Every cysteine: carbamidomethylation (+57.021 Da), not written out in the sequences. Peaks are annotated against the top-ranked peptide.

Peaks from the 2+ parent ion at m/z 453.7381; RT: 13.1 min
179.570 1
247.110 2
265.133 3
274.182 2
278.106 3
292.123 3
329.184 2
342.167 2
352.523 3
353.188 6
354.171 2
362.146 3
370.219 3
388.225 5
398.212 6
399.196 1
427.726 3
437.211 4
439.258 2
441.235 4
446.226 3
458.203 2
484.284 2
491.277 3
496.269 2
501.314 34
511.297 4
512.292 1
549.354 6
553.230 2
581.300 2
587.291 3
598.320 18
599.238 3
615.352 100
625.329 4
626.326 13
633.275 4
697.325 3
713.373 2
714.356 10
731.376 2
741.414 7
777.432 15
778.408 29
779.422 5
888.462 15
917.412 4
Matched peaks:
y2 +VR	274.18
y3 +N	388.23
y4 +I	501.31
y5 +N	615.35
y6 +Y	778.41
b2 +QY	292.12
y4-NH3	484.28
y5-NH3	598.32
b6-H2O	714.36
Best candidate: QYNINVR
Estimated confidence: 99%
Chemical formula: C39H63N13O12; Calculated monoisotopic mass: 905.4719 Da; Mass error: -11.3 ppm; Bond coverage: 5 of 6; Protein: Uncharacterized protein (PDIGIT_LOCUS11454, A0A9W4ULD6); Location: 140-146; Organism: Periconia digitata; Order taken from the database: V6-R7

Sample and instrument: The material is from Periconia digitata. Recorded for this sample: strain: Y3 (CNCM I-4278); material: mycelium. Proteolytic enzyme: trypsin. The instrument used was timsTOF Pro.